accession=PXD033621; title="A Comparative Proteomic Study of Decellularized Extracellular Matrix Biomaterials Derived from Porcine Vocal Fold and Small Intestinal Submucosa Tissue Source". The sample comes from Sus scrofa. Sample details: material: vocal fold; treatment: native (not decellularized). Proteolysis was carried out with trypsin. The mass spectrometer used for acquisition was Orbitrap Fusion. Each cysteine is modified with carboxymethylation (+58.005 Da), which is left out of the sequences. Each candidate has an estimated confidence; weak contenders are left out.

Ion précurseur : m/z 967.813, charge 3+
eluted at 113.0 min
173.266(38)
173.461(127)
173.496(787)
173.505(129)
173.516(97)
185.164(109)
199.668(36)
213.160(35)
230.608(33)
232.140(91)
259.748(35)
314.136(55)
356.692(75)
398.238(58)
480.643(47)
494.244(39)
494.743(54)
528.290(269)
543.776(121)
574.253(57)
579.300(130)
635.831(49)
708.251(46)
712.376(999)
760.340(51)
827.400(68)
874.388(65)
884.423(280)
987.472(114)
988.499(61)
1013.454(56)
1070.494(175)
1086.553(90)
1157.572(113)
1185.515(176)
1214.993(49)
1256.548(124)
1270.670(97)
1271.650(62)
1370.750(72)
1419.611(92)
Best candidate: LVPDTPYSVNIVALYADGEGDPSPAQGR
Confidence: highly likely
Elemental formula: C128H197N33O44
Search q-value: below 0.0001
Species: Sus scrofa
Neutral mass: 2900.417 Da
Fragment matches:
| m/z | ion |
|---|---|
| 185.164 | a2 |
| 213.160 | b2 |
| 232.140 | y2 |
| 314.136 | internal PDT |
| 356.692 | y7²⁺ |
| 398.238 | internal NIVA |
| 528.290 | y5 |
| 574.253 | internal PDTPY |
| 712.376 | y7 |
| 827.400 | y8 |
| 884.423 | y9 |
| 1013.454 | y10 |
| 1070.494 | y11 |
| 1086.553 | b10 |
| 1185.515 | y12 |
| 1256.548 | y13 |
| 1419.611 | y14 |